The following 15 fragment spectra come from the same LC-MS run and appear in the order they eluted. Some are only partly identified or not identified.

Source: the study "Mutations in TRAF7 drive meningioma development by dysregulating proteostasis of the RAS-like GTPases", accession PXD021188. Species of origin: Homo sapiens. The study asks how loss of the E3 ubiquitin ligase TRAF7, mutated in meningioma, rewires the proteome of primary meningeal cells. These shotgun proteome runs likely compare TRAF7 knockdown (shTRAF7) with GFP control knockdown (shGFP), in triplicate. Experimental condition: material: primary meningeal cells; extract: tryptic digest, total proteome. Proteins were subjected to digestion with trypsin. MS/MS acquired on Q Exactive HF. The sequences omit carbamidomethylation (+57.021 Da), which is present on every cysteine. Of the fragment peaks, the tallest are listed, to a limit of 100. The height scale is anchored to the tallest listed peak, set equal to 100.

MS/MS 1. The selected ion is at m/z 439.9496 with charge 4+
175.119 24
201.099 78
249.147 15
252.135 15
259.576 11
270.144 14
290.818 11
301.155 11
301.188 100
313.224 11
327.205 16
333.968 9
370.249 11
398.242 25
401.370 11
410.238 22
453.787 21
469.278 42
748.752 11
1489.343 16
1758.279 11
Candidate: none found

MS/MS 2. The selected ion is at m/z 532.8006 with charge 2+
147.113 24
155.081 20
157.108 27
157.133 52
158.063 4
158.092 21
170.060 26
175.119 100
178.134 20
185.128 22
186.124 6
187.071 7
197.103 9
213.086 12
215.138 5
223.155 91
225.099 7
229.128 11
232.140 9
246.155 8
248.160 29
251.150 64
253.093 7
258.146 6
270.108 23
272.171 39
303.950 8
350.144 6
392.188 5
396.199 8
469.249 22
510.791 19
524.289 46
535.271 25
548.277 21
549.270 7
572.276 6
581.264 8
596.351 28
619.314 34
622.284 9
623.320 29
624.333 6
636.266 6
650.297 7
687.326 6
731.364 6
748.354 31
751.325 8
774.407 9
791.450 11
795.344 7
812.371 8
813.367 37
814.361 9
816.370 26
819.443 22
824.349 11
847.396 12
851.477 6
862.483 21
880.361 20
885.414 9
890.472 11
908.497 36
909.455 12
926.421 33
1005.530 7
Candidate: unassigned

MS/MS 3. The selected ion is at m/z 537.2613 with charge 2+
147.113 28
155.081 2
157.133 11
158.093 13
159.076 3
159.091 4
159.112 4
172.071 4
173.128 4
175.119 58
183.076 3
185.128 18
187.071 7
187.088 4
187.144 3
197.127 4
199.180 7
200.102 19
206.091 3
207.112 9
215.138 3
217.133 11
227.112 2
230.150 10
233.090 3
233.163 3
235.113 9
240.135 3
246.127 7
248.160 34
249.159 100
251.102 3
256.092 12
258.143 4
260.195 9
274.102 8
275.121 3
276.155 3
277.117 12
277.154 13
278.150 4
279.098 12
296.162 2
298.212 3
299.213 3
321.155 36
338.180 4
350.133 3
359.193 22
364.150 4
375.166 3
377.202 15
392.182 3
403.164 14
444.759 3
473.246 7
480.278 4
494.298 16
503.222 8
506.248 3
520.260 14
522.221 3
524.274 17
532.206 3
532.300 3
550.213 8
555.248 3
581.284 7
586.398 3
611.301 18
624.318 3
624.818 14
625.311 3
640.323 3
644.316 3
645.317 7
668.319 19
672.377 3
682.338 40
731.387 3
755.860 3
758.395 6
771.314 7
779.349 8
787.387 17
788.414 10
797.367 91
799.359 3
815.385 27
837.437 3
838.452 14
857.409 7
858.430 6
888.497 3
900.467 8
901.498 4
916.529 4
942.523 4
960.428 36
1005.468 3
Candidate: unknown

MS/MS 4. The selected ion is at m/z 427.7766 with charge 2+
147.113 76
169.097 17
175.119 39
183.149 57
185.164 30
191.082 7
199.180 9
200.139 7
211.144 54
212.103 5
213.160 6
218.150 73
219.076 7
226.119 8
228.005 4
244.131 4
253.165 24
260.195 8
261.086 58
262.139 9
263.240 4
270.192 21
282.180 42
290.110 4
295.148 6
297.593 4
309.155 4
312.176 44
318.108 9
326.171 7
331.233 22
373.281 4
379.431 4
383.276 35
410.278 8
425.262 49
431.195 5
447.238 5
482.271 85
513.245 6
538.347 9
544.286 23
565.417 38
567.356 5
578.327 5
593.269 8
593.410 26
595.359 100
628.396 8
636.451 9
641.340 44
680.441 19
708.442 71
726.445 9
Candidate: no peptide assigned

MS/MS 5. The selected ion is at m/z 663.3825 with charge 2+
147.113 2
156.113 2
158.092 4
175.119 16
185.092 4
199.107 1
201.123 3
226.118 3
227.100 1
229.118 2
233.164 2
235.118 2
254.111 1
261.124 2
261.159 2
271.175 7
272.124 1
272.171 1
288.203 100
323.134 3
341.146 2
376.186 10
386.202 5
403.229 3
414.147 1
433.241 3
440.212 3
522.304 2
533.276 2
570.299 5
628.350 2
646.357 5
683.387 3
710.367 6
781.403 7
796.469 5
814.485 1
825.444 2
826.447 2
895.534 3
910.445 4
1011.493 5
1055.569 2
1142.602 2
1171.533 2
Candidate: unidentified

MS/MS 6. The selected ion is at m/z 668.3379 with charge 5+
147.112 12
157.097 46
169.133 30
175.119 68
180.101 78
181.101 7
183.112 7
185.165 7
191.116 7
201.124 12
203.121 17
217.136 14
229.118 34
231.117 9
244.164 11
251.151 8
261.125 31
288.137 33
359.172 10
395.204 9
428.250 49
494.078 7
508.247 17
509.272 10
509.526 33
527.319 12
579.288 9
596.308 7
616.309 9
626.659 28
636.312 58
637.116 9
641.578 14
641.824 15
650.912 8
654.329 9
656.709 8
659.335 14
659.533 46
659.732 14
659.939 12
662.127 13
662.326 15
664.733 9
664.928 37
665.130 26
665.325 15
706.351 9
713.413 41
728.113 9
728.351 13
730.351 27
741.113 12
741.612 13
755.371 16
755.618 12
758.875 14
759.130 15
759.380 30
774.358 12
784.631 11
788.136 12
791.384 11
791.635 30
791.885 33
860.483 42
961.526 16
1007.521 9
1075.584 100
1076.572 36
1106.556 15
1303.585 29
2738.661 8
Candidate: no confident match

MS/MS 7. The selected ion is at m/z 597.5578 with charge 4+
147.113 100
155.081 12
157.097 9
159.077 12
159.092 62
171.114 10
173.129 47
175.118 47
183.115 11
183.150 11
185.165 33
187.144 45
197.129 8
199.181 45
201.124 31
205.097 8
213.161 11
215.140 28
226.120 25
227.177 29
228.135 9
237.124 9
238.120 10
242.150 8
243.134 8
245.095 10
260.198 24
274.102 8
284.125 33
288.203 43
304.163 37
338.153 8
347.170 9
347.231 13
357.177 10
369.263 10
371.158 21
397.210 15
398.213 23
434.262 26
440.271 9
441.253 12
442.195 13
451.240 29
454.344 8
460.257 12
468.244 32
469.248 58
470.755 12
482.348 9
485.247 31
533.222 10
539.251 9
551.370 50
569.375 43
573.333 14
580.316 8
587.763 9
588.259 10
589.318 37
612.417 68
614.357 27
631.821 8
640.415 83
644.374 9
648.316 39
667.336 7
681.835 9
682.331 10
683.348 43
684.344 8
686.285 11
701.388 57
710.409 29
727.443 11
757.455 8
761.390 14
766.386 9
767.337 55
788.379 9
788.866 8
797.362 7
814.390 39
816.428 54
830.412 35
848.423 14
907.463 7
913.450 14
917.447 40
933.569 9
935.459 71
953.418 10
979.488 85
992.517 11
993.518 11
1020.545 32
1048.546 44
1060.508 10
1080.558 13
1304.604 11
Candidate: no confident match

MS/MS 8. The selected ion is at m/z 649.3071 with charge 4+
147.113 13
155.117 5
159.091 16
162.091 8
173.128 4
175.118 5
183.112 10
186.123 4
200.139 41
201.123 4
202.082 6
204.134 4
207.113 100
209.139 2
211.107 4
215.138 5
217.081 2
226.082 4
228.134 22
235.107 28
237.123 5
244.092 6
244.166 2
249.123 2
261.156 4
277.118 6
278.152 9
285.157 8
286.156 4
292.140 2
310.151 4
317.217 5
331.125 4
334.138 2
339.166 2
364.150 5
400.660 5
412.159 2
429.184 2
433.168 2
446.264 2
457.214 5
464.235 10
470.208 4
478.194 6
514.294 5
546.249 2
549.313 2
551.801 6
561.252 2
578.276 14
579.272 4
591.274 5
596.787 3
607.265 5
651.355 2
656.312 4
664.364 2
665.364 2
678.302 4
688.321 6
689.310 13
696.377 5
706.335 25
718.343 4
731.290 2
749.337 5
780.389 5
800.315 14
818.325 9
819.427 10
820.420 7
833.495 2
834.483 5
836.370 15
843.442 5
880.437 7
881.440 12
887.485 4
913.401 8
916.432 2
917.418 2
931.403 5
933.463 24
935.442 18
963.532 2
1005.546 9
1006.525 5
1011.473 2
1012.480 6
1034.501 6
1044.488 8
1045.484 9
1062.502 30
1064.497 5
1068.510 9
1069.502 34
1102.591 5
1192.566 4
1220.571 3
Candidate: unidentified

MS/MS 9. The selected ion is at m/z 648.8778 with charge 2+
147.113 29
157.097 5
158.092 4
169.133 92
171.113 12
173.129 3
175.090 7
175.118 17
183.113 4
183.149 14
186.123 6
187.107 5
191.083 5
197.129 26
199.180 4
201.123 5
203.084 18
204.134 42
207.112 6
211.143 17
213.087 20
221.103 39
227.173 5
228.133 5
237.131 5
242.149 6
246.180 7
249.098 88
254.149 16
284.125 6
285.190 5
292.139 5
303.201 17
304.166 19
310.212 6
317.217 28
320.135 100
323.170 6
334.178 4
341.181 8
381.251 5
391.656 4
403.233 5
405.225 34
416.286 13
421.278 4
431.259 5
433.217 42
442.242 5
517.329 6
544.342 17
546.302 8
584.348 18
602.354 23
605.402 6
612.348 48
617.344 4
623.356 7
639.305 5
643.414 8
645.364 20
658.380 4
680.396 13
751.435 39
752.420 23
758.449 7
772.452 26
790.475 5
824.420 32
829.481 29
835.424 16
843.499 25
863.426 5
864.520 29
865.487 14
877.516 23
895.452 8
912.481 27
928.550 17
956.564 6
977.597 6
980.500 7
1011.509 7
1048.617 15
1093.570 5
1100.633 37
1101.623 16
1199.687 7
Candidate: none found

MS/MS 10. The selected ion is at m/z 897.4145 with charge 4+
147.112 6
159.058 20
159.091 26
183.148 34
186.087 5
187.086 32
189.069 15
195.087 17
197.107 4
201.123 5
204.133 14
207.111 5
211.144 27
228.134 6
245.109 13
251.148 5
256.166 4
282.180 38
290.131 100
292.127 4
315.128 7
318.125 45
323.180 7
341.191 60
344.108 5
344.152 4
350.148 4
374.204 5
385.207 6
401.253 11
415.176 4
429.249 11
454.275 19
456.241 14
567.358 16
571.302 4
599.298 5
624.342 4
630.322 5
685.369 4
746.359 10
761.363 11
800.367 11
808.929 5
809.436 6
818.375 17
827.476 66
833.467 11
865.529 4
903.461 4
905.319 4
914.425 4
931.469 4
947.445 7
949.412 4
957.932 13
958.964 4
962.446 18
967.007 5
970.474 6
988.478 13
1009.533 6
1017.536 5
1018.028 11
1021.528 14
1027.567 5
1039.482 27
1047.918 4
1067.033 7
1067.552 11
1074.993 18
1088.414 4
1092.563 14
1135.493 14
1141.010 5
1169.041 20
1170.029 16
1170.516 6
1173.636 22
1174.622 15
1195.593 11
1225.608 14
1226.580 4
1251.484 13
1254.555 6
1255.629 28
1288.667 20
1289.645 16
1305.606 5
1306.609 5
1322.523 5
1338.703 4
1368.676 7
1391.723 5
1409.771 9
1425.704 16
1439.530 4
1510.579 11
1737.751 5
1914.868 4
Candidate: no confident match

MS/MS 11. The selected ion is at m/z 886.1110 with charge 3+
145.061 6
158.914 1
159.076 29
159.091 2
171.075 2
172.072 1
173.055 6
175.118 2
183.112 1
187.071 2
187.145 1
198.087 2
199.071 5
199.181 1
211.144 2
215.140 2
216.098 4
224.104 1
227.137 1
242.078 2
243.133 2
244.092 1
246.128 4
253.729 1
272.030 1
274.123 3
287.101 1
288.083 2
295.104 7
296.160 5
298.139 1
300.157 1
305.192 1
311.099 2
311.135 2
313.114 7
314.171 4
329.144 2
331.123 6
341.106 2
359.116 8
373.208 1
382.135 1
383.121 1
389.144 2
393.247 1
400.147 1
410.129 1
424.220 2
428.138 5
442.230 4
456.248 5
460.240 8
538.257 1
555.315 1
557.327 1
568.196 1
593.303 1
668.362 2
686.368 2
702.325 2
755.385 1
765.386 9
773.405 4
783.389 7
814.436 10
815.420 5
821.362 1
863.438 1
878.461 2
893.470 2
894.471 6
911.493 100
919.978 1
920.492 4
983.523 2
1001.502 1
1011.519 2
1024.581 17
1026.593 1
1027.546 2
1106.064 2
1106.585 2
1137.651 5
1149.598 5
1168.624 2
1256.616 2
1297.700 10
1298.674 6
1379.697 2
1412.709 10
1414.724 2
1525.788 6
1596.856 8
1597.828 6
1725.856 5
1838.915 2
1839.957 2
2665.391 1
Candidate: none found

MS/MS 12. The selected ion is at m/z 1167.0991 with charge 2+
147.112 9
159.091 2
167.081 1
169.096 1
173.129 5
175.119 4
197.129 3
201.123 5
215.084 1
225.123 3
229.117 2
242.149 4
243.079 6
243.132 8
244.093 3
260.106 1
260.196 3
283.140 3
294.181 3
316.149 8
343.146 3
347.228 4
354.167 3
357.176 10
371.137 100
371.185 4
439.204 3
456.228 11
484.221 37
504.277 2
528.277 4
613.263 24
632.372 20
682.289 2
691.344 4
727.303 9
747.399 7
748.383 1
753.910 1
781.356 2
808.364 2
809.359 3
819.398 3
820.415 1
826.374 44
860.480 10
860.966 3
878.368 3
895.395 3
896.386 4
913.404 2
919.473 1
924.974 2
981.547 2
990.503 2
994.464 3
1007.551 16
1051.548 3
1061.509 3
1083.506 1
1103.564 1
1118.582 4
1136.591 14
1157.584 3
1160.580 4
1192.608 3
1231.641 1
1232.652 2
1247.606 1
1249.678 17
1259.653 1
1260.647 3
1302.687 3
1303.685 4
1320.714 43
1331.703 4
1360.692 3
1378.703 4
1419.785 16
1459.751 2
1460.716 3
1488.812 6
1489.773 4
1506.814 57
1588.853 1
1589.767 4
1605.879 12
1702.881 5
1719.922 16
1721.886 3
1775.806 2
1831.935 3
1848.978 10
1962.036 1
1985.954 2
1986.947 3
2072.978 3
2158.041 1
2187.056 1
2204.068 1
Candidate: unassigned

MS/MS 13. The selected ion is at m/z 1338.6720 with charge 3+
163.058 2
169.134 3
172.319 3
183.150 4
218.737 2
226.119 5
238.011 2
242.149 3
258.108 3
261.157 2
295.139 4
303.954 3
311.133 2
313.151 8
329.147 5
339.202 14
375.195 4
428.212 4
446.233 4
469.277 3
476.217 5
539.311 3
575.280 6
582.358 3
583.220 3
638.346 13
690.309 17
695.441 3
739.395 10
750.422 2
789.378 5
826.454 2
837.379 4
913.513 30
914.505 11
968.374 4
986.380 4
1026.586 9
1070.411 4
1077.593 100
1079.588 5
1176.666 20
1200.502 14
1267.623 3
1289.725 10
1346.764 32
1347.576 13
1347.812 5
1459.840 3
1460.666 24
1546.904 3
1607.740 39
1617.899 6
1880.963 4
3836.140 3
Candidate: none found

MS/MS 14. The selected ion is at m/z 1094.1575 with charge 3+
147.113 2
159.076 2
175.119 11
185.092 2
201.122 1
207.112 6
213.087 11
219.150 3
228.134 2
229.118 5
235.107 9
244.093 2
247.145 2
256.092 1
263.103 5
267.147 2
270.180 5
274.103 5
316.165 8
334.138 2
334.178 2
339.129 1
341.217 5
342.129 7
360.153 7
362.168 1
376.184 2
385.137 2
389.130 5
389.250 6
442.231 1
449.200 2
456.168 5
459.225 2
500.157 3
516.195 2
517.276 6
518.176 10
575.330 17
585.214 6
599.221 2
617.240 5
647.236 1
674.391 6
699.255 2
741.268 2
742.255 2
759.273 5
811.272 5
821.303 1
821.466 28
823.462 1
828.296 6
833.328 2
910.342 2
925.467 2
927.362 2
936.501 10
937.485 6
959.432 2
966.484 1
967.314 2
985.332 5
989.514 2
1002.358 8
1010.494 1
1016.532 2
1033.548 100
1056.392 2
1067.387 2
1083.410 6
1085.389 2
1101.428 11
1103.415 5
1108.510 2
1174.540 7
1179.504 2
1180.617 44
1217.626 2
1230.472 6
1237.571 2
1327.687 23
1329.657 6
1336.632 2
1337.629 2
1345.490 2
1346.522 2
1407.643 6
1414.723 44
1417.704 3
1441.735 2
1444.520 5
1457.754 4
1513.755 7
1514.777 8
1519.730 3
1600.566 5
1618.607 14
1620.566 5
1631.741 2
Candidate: unidentified

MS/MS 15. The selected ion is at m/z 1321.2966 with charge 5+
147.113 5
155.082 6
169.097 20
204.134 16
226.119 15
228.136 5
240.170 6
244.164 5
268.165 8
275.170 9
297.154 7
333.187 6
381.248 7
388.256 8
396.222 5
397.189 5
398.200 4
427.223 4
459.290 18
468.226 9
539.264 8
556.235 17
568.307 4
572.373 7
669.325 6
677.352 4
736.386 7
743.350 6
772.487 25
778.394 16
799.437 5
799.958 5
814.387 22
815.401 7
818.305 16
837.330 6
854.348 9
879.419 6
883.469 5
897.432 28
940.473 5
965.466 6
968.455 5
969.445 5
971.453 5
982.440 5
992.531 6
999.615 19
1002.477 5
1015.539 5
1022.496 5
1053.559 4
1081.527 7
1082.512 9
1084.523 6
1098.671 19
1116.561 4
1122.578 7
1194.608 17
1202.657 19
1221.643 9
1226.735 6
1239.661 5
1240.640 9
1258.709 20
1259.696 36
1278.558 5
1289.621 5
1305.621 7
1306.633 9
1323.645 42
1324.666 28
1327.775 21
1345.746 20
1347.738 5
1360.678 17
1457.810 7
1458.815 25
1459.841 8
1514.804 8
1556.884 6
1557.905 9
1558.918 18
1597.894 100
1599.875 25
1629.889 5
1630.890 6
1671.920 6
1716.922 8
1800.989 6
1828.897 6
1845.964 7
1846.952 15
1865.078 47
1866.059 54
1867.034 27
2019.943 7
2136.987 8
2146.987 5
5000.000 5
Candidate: not identified